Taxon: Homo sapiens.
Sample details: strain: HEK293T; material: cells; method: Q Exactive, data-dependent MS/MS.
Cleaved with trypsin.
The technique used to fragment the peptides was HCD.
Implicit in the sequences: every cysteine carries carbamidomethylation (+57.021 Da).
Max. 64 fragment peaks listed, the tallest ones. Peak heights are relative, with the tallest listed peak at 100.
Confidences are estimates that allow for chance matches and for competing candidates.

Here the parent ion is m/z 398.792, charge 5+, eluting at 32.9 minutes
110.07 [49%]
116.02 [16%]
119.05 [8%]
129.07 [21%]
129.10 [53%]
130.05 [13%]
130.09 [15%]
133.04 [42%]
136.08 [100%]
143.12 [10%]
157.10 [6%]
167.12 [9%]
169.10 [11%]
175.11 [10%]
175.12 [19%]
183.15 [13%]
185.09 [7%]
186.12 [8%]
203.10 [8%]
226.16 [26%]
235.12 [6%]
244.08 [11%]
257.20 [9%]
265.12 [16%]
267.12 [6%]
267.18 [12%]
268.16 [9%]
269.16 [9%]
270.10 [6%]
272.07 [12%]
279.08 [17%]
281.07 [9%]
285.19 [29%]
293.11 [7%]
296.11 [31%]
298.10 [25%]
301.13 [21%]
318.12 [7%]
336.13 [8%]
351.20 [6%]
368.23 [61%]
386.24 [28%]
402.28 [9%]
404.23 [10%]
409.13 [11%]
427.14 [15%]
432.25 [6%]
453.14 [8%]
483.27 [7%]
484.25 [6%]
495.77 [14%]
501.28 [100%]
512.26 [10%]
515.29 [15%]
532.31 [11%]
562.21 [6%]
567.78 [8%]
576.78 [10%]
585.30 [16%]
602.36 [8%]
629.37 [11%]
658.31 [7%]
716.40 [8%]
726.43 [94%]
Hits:
  KGVTECYECHPKPTQR (confidence 99%)
Mods: only the fixed ones
Chemical formula: C83H132N26O27S2
Calculated monoisotopic mass: 1988.9197 Da
Intensity explained: 71%
Protein: SUMO-activating enzyme subunit 2 (UBA2, Q9UBT2)
Location: 153-168
Measured neutral mass: 1988.924 Da
Order not fixed by the main ion series: K1-G2, T14-Q15
Matched peaks: 175.12 = y1 | 404.23 = y3 | 501.28 = y4 | 629.37 = y5 | 726.43 = y6 | 432.25 = y7 2+ | 512.26 = y8 2+ | 576.78 = y9 2+ | 658.31 = y10 2+ | 186.12 = b2 | 285.19 = b3 | 386.24 = b4 | 515.29 = b5 | 483.27 = y4-H2O | 484.25 = y4-NH3 | 567.78 = y9-H2O 2+ | 169.10 = b2-NH3 | 267.18 = b3-H2O | 268.16 = b3-NH3 | 368.23 = b4-H2O | 257.20 = a3 | 129.10 = internal-GV-CO | 157.10 = internal-GV | 226.16 = internal-PK | 235.12 = internal-HP | 265.12 = internal-YE-CO | 270.10 = internal-CH-CO | 293.11 = internal-YE | 298.10 = internal-CH | 409.13 = internal-ECH-H2O | 427.14 = internal-ECH | 453.14 = internal-ECY | 110.07 = imm. H | 133.04 = imm. C(cam) | 136.08 = imm. Y